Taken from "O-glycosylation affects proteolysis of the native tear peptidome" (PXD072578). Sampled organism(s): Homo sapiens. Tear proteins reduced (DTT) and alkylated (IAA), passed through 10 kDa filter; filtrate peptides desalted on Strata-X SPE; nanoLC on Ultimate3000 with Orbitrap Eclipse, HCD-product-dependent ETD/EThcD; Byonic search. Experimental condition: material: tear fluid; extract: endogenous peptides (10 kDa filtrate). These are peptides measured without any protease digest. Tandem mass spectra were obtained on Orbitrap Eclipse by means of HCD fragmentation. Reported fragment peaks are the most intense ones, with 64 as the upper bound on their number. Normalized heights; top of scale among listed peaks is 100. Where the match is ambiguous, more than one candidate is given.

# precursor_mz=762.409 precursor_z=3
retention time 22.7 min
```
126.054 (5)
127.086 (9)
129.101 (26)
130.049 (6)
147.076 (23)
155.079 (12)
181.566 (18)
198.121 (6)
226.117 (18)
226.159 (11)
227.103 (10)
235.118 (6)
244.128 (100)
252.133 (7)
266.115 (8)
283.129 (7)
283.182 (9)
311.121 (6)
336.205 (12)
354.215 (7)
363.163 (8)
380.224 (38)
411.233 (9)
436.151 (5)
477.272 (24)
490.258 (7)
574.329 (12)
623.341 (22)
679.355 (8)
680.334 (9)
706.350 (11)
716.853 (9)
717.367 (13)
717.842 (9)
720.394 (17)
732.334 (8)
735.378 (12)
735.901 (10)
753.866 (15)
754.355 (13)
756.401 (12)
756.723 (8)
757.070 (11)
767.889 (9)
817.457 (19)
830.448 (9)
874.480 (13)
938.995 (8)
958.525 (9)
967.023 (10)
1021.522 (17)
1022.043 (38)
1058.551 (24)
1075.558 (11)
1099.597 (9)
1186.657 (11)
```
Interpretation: KPQGPPPQGGNKPQGPPPPGKPQ
How sure: 0.99
Elemental formula: C102H161N31O29; Calculated monoisotopic mass: 2284.2076 Da; Explained intensity: 50%; Measured neutral mass: 2284.205 Da
What each peak is: y1-NH3+ 130.049, y1+ 147.076, y2-H2O+ 226.117, b2+ 226.159, y2-NH3+ 227.103, y2+ 244.128, internal GPP 252.133, b3-H2O+ 336.205, b3+ 354.215, b4+ 411.233, internal PPPPGK 574.329, y6+ 623.341, y7+ 720.394, precursor-H2O+++ 756.401, precursor-NH3+++ 756.723, y8+ 817.457, b8+ 830.448, y9+ 874.480, y21-NH3++ 1022.043, b11+ 1058.551, y11+ 1099.597